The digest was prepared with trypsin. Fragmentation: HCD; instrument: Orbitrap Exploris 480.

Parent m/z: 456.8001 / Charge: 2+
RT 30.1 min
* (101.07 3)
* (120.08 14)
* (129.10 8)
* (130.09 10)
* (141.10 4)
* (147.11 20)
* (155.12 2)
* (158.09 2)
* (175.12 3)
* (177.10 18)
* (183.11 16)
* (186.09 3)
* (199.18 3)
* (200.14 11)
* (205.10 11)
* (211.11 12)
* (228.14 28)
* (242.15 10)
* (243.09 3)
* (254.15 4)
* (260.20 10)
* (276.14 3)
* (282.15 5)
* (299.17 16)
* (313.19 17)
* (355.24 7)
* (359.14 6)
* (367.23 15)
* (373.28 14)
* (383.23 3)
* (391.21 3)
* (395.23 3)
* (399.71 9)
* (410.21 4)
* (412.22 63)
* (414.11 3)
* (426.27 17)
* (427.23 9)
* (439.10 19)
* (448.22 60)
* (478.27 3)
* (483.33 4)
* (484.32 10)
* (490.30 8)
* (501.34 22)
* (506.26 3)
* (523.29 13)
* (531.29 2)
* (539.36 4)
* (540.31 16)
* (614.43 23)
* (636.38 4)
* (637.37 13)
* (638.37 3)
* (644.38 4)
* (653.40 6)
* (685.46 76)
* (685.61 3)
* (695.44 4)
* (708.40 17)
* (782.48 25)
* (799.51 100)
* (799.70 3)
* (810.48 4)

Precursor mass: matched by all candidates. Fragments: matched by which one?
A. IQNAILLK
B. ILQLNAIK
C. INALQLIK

C
The matched b and y ions number 8 for A, 5 for B and 11 for C.

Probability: 99%
Assignments:
147.11 → y(1) +K
260.20 → y(2) +I
373.28 → y(3) +L
501.34 → y(4) +Q
614.43 → y(5) +L
685.46 → y(6) +A
799.51 → y(7) +N
228.14 → b(2) +IN
299.17 → b(3) +A
540.31 → b(5) +LQ
653.40 → b(6) +L
129.10 → y(1)-H2O
130.09 → y(1)-NH3
483.33 → y(4)-H2O
484.32 → y(4)-NH3
782.48 → y(7)-NH3
211.11 → b(2)-NH3
282.15 → b(3)-NH3
395.23 → b(4)-NH3
523.29 → b(5)-NH3
636.38 → b(6)-NH3
200.14 → a(2)
158.09 → int. NA-CO
186.09 → int. NA
242.15 → int. LQ
313.19 → int. ALQ
355.24 → int. LQL
426.27 → int. ALQL
427.23 → int. NALQ
101.07 → Imm-Q